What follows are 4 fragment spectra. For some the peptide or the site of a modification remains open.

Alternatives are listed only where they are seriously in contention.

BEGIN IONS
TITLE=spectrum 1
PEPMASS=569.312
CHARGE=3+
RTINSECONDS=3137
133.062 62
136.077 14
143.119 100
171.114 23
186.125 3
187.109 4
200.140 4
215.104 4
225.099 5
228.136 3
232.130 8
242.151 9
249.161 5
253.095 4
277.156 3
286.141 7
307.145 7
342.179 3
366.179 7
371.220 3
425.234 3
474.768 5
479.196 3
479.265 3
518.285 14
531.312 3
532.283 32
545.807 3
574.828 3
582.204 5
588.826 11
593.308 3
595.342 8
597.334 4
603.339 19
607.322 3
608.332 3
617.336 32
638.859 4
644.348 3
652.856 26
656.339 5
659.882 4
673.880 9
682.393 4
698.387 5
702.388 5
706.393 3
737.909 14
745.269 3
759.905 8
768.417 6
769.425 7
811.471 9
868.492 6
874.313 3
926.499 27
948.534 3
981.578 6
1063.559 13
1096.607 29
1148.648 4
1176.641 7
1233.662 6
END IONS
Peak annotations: 133.062 -> y1 | 143.119 -> a2 | 171.114 -> b2 | 200.140 -> internal-QV-CO | 215.104 -> y2-NH3 | 225.099 -> internal-DH-CO | 228.136 -> internal-QV | 232.130 -> y2 | 242.151 -> internal-IQ | 253.095 -> internal-DH | 286.141 -> b3 | 342.179 -> y3-H2O | 366.179 -> internal-IDH | 479.265 -> internal-IDHI | 593.308 -> y5-NH3 | 595.342 -> y10-NH3++ | 608.332 -> b11-H2O++ | 617.336 -> b11++ | 652.856 -> y11-NH3++ | 656.339 -> b6 | 673.880 -> b12++ | 702.388 -> y12-NH3++ | 737.909 -> b13++ | 759.905 -> y13-NH3++ | 768.417 -> y13++ | 769.425 -> b7 | 868.492 -> b8 | 981.578 -> b9 | 1096.607 -> b10 | 1233.662 -> b11
First choice: GLDVDRLVIDHIQVN 99%
Matched intensity: 63%

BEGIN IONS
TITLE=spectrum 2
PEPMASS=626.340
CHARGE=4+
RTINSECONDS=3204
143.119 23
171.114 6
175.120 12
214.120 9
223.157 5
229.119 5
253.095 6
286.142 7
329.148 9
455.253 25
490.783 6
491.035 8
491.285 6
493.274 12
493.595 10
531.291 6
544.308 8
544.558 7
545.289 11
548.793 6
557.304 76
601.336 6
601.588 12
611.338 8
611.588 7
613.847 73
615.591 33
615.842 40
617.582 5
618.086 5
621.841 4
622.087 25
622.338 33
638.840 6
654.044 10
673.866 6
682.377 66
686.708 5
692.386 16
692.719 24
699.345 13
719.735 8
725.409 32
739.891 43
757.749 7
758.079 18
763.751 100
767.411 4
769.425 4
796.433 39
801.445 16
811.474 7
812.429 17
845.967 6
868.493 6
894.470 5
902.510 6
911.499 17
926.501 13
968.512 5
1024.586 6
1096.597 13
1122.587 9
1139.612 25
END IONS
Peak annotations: 175.120 -> y1 | 214.120 -> b2 | 229.119 -> internal-LD | 253.095 -> internal-DH | 329.148 -> b3 | 455.253 -> y11+++ | 493.274 -> y8++ | 493.595 -> y12+++ | 531.291 -> y13+++ | 544.308 -> y18++++ | 544.558 -> y18++++ isotope | 545.289 -> y4 | 548.793 -> y9-NH3++ | 557.304 -> y9++ | 601.336 -> y20++++ | 601.588 -> y20++++ isotope | 613.847 -> y10++ | 621.841 -> precursor-H2O++++ | 622.087 -> precursor-NH3++++ | 622.338 -> precursor-NH3++++ isotope | 638.840 -> b11++ | 654.044 -> y16+++ | 673.866 -> y11-NH3++ | 682.377 -> y11++ | 692.386 -> y17+++ | 692.719 -> y17+++ isotope | 699.345 -> b6 | 725.409 -> y18+++ | 739.891 -> y12++ | 763.751 -> y19+++ | 796.433 -> y13++ | 801.445 -> y20+++ | 812.429 -> b7 | 845.967 -> y14++ | 894.470 -> b8-NH3 | 902.510 -> y15++ | 911.499 -> b8 | 968.512 -> y8-NH3 | 1024.586 -> b9 | 1122.587 -> b10-NH3 | 1139.612 -> b10
First choice: (+43.01)-GLDVDRLVIDHIQVNRAPC(+57.02)LR 25%

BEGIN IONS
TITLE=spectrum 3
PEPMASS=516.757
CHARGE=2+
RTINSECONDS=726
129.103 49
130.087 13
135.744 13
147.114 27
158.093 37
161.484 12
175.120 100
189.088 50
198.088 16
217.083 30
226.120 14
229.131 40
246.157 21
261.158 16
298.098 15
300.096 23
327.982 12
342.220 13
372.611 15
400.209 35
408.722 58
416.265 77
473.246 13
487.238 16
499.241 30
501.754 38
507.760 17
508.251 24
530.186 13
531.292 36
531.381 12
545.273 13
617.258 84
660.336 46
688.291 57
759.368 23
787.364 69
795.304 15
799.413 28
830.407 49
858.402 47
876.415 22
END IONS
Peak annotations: 158.093 -> y1-NH3 | 175.120 -> y1 | 189.088 -> a2 | 217.083 -> b2 | 229.131 -> y2-NH3 | 246.157 -> y2 | 400.209 -> y7-NH3++ | 408.722 -> y7++ | 416.265 -> y4 | 473.246 -> y8++ | 507.760 -> precursor-H2O++ | 508.251 -> precursor-NH3++ | 531.292 -> y5 | 617.258 -> b5 | 660.336 -> y6 | 688.291 -> b6 | 759.368 -> a7 | 787.364 -> b7 | 799.413 -> y7-NH3 | 830.407 -> a8 | 858.402 -> b8
First choice: SEREDAVAR 99%
Matched intensity: 70%

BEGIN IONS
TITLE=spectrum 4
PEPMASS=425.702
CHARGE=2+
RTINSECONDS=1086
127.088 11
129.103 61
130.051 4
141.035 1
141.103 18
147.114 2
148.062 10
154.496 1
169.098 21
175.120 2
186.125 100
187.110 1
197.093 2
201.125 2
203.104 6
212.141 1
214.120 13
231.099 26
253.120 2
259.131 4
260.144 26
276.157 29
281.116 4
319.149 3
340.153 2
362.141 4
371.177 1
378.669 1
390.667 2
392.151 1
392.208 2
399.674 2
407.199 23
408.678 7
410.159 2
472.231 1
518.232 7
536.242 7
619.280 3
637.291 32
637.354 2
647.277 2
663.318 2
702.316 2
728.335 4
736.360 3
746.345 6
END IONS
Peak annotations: 130.051 -> y1-H2O | 148.062 -> y1 | 186.125 -> a2 | 197.093 -> b2-NH3 | 201.125 -> internal-VT | 203.104 -> internal-TE-CO | 214.120 -> b2 | 231.099 -> internal-TE | 259.131 -> y2-NH3 | 260.144 -> internal-MK | 276.157 -> y2 | 319.149 -> y5++ | 362.141 -> internal-TEM | 407.199 -> y3 | 518.232 -> y4-H2O | 536.242 -> y4 | 619.280 -> y5-H2O | 637.291 -> y5 | 736.360 -> y6
First choice: NVTEMKE 99%
Matched intensity: 65%

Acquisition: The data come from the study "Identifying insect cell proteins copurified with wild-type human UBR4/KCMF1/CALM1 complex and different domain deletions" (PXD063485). organism=Trichoplusia ni. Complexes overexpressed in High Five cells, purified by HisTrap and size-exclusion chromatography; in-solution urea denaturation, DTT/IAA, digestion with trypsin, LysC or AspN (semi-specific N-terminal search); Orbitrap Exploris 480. Recorded for this sample: strain: High Five cells; material: purified recombinant human UBR4/KCMF1/CALM1 complex with copurified insect proteins; extract: HisTrap affinity and size-exclusion purification. Proteolytic enzyme: trypsin. Peptides were fragmented with HCD and the spectra were recorded on Orbitrap Exploris 480.